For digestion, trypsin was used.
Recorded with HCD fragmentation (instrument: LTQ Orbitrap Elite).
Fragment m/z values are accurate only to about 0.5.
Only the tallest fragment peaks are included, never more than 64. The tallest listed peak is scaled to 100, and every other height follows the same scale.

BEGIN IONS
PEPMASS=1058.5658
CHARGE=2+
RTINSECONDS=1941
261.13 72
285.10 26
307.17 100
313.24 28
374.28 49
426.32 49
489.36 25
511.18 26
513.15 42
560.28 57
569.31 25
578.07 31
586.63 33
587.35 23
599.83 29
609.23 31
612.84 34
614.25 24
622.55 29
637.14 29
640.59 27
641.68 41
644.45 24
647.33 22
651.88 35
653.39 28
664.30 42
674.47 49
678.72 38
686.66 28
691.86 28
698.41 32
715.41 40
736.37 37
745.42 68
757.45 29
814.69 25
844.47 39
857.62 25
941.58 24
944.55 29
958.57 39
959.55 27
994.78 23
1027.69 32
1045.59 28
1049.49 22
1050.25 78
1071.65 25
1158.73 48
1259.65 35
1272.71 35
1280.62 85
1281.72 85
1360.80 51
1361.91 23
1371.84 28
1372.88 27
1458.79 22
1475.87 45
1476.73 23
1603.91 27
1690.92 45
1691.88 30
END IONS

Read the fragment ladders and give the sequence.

The precursor sits at m/z 1058.5658 with charge 2+, so the neutral mass is 2115.117 Da.

With water plus a proton (19.018) as the starting point, the y ladder from the C-terminus reads:
y2 261.13: +242.11 = a gap that fits E + L/I, or K/Q + N (order open)
y3 374.28: +113.15 = L/I
y4 489.36: +115.08 = D
y5 560.28: +70.92 = A
y6 674.47: +114.19 = N
y7 745.42: +70.95 = A
y8 844.47: +99.05 = V
y9 958.57: +114.10 = N
y10 1071.65: +113.08 = L/I
y12 1259.65: +188.00 = a gap that fits G + M, or S + T (order open)
y13 1360.80: +101.15 = T
y14 1475.87: +115.07 = D
y15 1603.91: +128.04 = K/Q
y16 1690.92: +87.01 = S
Gap from the last y ion to MH+: 425.20 = a stretch that the mass alone does not identify

The b ladder begins at 1.007 (a proton) and is read from the N-terminus:
b? 313.24: +312.23 = a mass that would fit R + R
b? 426.32: +113.08 = L/I
b? 513.15: +86.83 = S
b? 641.68: +128.53 = K/Q
b? 857.62: +215.94 = a gap that fits C + L/I, or D + T, or E + S (order open)
b? 944.55: +86.93 = S
b? 1045.59: +101.04 = T
b? 1158.73: +113.14 = L/I
b? 1272.71: +113.98 = N
b? 1371.84: +99.13 = V

Result: [gap 312.23]LS(K/Q)DTSTLNVANADL[gap 242.11], incomplete where a mass is shown. I and L are not distinguished.

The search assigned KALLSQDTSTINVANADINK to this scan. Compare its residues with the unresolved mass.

Gap 312.23 -> KAL (312.216)
Gap 242.11 -> NK (242.138)
The peptide's calculated mass is 2115.117 Da.

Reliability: firm, 99%
Assigned peaks: [(261.13, "y2"), (374.28, "y3"), (489.36, "y4"), (560.28, "y5"), (674.47, "y6"), (745.42, "y7"), (844.47, "y8"), (958.57, "y9"), (1071.65, "y10"), (1259.65, "y12"), (1360.80, "y13"), (1475.87, "y14"), (1603.91, "y15"), (1690.92, "y16"), (994.78, "y19++"), (313.24, "b3"), (426.32, "b4"), (513.15, "b5"), (641.68, "b6"), (857.62, "b8"), (944.55, "b9"), (1045.59, "b10"), (1158.73, "b11"), (1272.71, "b12"), (637.14, "b12++"), (1371.84, "b13"), (686.66, "b13++"), (814.69, "b16++"), (941.58, "y9-NH3"), (1458.79, "y14-NH3"), (285.10, "a3"), (1049.49, "parent-H2O++"), (959.55, "y9 M+1"), (1361.91, "y13 M+1"), (1372.88, "b13 M+1"), (1476.73, "y14 M+1"), (1691.88, "y16 M+1")]